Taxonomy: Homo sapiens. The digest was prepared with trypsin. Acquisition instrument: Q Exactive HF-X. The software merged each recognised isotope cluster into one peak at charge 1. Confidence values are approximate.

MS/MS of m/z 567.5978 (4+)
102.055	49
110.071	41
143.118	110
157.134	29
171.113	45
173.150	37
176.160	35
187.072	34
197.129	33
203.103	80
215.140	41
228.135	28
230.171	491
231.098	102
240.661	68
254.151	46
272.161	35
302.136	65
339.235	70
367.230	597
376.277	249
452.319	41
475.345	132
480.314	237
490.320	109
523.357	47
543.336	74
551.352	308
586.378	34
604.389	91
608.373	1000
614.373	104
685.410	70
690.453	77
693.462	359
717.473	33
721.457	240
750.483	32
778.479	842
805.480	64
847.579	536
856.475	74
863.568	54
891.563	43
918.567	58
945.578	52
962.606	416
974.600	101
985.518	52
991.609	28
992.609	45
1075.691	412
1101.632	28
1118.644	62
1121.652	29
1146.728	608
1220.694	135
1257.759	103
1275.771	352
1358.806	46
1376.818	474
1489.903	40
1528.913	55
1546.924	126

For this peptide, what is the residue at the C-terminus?
Residue: lysine (K).

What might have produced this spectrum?
[TMT6plex]-HLAGLGLTEAIDK[TMT6plex]NK[TMT6plex] (confidence 99%)

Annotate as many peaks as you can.
| m/z | ion |
|---|---|
| 102.055 | immonium E |
| 110.071 | immonium H |
| 143.118 | int. GL-28 |
| 171.113 | int. GL |
| 197.129 | int. LT-18 |
| 203.103 | int. TE-28 |
| 215.140 | int. LT |
| 228.135 | int. GLG |
| 230.171 | tag ion |
| 231.098 | int. TE |
| 240.661 | b2(2+) |
| 254.151 | int. GLT-18 |
| 272.161 | int. GLT |
| 302.136 | int. TEA |
| 339.235 | a1 |
| 367.230 | b1 |
| 376.277 | y1 |
| 452.319 | a2 |
| 480.314 | b2 |
| 490.320 | y2 |
| 523.357 | a3 |
| 551.352 | b3 |
| 586.378 | int. IDK[TMT6plex] |
| 608.373 | b4 |
| 693.462 | a5 |
| 721.457 | b5 |
| 750.483 | a6 |
| 778.479 | b6 |
| 847.579 | y3 |
| 863.568 | a7 |
| 891.563 | b7 |
| 945.578 | y4-17 |
| 962.606 | y4 |
| 974.600 | b8-18 |
| 992.609 | b8 |
| 1075.691 | y5 |
| 1121.652 | b9 |
| 1146.728 | y6 |
| 1257.759 | y7-18 |
| 1275.771 | y7 |
| 1358.806 | y8-18 |
| 1376.818 | y8 |
| 1489.903 | y9 |
| 1528.913 | y10-18 |
| 1546.924 | y10 |

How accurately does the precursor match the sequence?
m/z (calc) = 567.5977; error = +0.2 ppm.

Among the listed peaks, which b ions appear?
b1, b2, b3, b4, b5, b6, b7, b8 and b9.

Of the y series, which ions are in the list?
y1, y2, y3, y4, y5, y6, y7, y8, y9 and y10.